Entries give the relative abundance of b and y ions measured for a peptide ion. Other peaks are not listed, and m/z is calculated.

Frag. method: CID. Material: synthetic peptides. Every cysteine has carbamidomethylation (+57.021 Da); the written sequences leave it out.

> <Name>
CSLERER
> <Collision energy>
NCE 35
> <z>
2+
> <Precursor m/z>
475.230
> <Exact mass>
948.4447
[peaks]
Masse 175.119 Int. 27 <y(1)>; Masse 248.070 Int. 24 <b(2)>; Masse 295.156 Int. 6 <y(4)^2>; Masse 304.162 Int. 14 <y(2)>; Masse 323.652 Int. 1 <b(5)^2>; Masse 361.154 Int. 25 <b(3)>; Masse 388.174 Int. 11 <b(6)^2>; Masse 395.214 Int. 28 <y(6)^2>; Masse 460.263 Int. 100 <y(3)>; Masse 490.197 Int. 5 <b(4)>;
Masse 589.305 Int. 24 <y(4)>; Masse 646.298 Int. 16 <b(5)>; Masse 702.389 Int. 7 <y(5)>; Masse 775.340 Int. 36 <b(6)>

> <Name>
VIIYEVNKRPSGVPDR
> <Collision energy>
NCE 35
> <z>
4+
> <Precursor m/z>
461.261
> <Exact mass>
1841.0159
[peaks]
Masse 175.119 Int. 3 <y(1)>; Masse 194.103 Int. 4 <y(3)^2>; Masse 213.160 Int. 44 <b(2)>; Masse 243.637 Int. 1 <y(4)^2>; Masse 272.148 Int. 1 <y(5)^2>; Masse 290.146 Int. 1 <y(2)>; Masse 326.244 Int. 3 <b(3)>; Masse 337.861 Int. 1 <y(9)^3>; Masse 364.190 Int. 1 <y(7)^2>; Masse 372.557 Int. 1 <b(9)^3>;
Masse 375.876 Int. 1 <y(10)^3>; Masse 387.199 Int. 9 <y(3)>; Masse 404.908 Int. 1 <b(10)^3>; Masse 408.898 Int. 5 <y(11)^3>; Masse 442.241 Int. 2 <y(8)^2>; Masse 451.913 Int. 5 <y(12)^3>; Masse 452.926 Int. 1 <b(12)^3>; Masse 480.282 Int. 1 <b(8)^2>; Masse 486.267 Int. 4 <y(4)>; Masse 489.307 Int. 2 <b(4)>;
Masse 543.289 Int. 2 <y(5)>; Masse 556.642 Int. 1 <b(15)^3>; Masse 563.310 Int. 2 <y(10)^2>; Masse 581.656 Int. 100 <y(15)^3>; Masse 606.859 Int. 1 <b(10)^2>; Masse 612.844 Int. 2 <y(11)^2>; Masse 618.350 Int. 1 <b(5)>; Masse 630.321 Int. 1 <y(6)>; Masse 677.365 Int. 4 <y(12)^2>; Masse 678.885 Int. 7 <b(12)^2>;
Masse 717.418 Int. 1 <b(6)>; Masse 727.373 Int. 1 <y(7)>; Masse 728.420 Int. 18 <b(13)^2>; Masse 758.897 Int. 2 <y(13)^2>; Masse 831.461 Int. 1 <b(7)>; Masse 959.556 Int. 1 <b(8)>

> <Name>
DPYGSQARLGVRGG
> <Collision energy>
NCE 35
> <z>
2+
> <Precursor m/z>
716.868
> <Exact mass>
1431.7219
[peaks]
Masse 213.087 Int. 1 <b(2)>; Masse 289.162 Int. 1 <y(3)>; Masse 376.150 Int. 1 <b(3)>; Masse 388.230 Int. 1 <y(4)>; Masse 393.241 Int. 1 <y(8)^2>; Masse 433.172 Int. 1 <b(4)>; Masse 438.204 Int. 1 <b(8)^2>; Masse 445.252 Int. 1 <y(5)>; Masse 457.270 Int. 1 <y(9)^2>; Masse 520.204 Int. 1 <b(5)>;
Masse 523.257 Int. 1 <b(10)^2>; Masse 529.297 Int. 2 <y(11)^2>; Masse 558.336 Int. 1 <y(6)>; Masse 610.828 Int. 2 <y(12)^2>; Masse 648.262 Int. 1 <b(6)>; Masse 650.841 Int. 5 <b(12)^2>; Masse 659.355 Int. 100 <y(13)^2>; Masse 679.352 Int. 1 <b(13)^2>; Masse 785.474 Int. 1 <y(8)>; Masse 875.401 Int. 1 <b(8)>;
Masse 913.533 Int. 1 <y(9)>; Masse 988.485 Int. 1 <b(9)>; Masse 1000.565 Int. 1 <y(10)>; Masse 1045.506 Int. 1 <b(10)>; Masse 1057.586 Int. 1 <y(11)>; Masse 1144.575 Int. 1 <b(11)>; Masse 1220.649 Int. 1 <y(12)>